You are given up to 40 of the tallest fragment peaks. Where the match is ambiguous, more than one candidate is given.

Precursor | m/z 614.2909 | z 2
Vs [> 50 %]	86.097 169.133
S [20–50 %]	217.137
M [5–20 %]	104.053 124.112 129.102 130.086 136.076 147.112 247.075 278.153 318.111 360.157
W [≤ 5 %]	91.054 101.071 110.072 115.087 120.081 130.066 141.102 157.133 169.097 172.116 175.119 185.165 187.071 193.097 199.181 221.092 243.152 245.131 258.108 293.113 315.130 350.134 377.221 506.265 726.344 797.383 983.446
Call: IMDAAGYEVMK (confidence 0.95)
PTMs: none; Theoretical neutral mass: 1226.5675 Da; Precursor error: -0.2 ppm; Matched intensity: 60%; Backbone bonds with an ion: 8 of 10; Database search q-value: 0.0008; Protein's organism: Priestia megaterium; Precursor neutral mass: 1226.567 Da
Fragment ions:
86.097 imm(L/I)
217.137 a2
129.102 y1-H2O
104.053 imm(M)
136.076 imm(Y)
318.111 int(MDA)
147.112 y1
247.075 int(MD)
360.157 b3
278.153 y2
130.086 y1-NH3
258.108 int(DAA)
245.131 b2
187.071 int(DA)
726.344 y6
193.097 int(GY-CO)
221.092 int(GY)
377.221 y3
350.134 int(GYE)
293.113 int(YE)
983.446 y9
315.130 int(DAAG)
797.383 y7
506.265 y4

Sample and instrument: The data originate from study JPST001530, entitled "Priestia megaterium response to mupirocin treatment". Source organism: Priestia megaterium NBRC 15308 = ATCC 14581. The sample: strain: NBRC 15308 (ATCC 14581). Protease: trypsin. Spectra from Q Exactive.